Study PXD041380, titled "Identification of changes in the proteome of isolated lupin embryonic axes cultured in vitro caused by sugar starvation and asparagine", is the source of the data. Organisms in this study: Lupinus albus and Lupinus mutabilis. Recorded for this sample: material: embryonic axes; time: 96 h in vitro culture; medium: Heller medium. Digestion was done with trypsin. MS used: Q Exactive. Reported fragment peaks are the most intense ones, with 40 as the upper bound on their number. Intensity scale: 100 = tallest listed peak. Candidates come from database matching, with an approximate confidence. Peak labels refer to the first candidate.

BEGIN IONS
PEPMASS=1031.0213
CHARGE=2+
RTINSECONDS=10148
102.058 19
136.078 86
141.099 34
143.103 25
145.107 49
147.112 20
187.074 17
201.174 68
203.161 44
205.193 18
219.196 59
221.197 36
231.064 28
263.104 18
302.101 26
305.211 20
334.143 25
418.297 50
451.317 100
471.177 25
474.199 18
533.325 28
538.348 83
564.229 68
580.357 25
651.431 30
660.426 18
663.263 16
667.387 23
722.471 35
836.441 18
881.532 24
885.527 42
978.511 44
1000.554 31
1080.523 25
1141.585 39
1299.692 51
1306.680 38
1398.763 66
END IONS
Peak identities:
451.317  y1+ +K(itraq8)
538.348  y2+ +S
651.431  y3+ +I
722.471  y4+ +A
885.527  y5+ +Y
1000.554  y6+ +D
1299.692  y9+ +DAL
1398.763  y10+ +V
231.064  b2+ +DD
302.101  b3+ +A
663.263  b6+ +DFV
136.078  imm. Y
305.211  cleaved tag
Shortlist:
#1 DDADFVVDALDYAISK(itraq8), probability 99%
Molecular formula: C85[13C]7H141N20[15N]O32
Source protein: alanine--glyoxylate transaminase (Lalb_Chr08g0231291, A0A6A4Q2H1)
Neutral mass: 2060.028 Da
Stretches of unproven order: D4-V6, D8-L10